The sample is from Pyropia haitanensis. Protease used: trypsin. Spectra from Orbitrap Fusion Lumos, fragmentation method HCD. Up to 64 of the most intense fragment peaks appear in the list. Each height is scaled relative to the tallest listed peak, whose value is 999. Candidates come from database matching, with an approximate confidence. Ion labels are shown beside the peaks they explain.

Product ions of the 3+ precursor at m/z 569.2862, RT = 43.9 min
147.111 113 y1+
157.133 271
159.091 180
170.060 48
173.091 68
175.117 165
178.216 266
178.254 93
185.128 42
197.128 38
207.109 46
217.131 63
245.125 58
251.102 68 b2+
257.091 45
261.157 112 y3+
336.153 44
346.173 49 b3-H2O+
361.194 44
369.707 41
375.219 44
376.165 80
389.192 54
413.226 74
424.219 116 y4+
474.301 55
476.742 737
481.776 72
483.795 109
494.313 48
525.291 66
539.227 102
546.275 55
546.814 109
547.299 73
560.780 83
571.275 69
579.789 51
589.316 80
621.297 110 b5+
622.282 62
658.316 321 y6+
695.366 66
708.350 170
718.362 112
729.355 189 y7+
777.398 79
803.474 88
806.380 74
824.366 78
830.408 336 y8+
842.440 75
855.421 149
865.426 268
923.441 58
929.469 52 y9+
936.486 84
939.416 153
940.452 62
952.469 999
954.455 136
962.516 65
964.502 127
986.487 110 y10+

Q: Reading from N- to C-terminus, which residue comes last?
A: K = lysine.

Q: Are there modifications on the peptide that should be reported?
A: No.

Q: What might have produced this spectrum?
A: YSIEQVGVTASFYGGK
Certainty: very high
Alternative assignments: nothing close